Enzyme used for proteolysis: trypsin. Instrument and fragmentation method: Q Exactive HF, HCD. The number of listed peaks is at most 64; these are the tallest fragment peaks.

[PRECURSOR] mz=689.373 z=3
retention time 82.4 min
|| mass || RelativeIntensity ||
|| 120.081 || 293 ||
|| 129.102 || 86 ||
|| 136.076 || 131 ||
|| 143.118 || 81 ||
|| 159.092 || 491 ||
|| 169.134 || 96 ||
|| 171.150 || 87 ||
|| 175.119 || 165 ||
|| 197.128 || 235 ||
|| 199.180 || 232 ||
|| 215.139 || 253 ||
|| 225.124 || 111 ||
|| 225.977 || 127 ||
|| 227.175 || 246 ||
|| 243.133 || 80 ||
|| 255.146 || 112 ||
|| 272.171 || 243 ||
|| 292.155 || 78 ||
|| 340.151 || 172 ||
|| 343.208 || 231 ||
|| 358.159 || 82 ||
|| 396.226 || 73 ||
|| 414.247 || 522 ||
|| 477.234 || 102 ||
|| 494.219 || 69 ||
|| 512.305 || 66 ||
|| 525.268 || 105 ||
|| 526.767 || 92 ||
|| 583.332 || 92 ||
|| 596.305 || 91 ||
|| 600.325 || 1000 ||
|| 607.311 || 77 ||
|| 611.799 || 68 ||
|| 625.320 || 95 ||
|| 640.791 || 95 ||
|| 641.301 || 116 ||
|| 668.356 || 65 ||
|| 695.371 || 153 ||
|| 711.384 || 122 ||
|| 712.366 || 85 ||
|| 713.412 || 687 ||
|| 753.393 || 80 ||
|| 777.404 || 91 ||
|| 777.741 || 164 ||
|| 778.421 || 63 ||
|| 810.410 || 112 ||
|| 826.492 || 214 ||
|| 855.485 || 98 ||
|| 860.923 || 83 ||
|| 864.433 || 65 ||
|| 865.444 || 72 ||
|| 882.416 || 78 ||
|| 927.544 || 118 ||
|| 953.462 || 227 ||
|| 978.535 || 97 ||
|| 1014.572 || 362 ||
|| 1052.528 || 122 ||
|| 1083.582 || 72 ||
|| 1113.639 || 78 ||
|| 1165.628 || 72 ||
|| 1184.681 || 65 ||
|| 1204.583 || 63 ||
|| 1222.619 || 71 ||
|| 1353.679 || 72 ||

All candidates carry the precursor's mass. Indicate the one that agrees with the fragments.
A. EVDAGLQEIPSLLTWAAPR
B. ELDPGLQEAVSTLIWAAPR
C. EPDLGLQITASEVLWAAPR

Answer: B, ELDPGLQEAVSTLIWAAPR. Per candidate, the matched b and y ions number 8 for A, 18 for B and 8 for C.

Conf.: very likely, 90%
Peak assignments: 159.092 -> imm W; 175.119 -> y1; 199.180 -> internal LI-CO; 215.139 -> a2; 225.124 -> b2-H2O; 227.175 -> internal LI; 243.133 -> b2; 255.146 -> y2-NH3; 272.171 -> y2; 292.155 -> y5-NH3^2; 340.151 -> b3-H2O; 343.208 -> y3; 358.159 -> b3; 396.226 -> internal PGLQ; 414.247 -> y4; 494.219 -> b5-H2O; 525.268 -> internal PGLQE; 596.305 -> internal PGLQEA; 600.325 -> y5; 607.311 -> b6-H2O; 625.320 -> b6; 713.412 -> y6; 826.492 -> y7; 882.416 -> b8; 927.544 -> y8; 953.462 -> b9; 1014.572 -> y9; 1052.528 -> b10; 1113.639 -> y10; 1184.681 -> y11; 1353.679 -> b13